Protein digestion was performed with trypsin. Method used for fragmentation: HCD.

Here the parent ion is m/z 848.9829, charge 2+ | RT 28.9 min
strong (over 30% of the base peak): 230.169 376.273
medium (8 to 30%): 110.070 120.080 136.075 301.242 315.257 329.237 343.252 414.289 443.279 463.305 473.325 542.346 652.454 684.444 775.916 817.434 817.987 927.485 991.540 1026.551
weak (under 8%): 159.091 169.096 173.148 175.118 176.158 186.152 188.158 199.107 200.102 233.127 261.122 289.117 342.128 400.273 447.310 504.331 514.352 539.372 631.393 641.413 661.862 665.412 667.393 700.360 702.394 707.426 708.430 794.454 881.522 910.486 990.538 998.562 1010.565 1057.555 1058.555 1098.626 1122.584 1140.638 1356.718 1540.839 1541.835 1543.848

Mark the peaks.
- 120.080: imm. F
- 230.169: cleaved tag
- 315.257: a1
- 343.252: b1
- 376.273: y1
- 414.289: b2
- 463.305: y2
- 514.352: a3
- 542.346: b3
- 641.413: b4
- 707.426: y4
- 990.538: b7

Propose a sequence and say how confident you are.
[+229.1629]-LAQVFSDMISK[+229.1629] (0.99)

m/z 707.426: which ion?
Assignment for m/z 707.426: y4, i.e. the last 4 residues (MISK), charge 1+.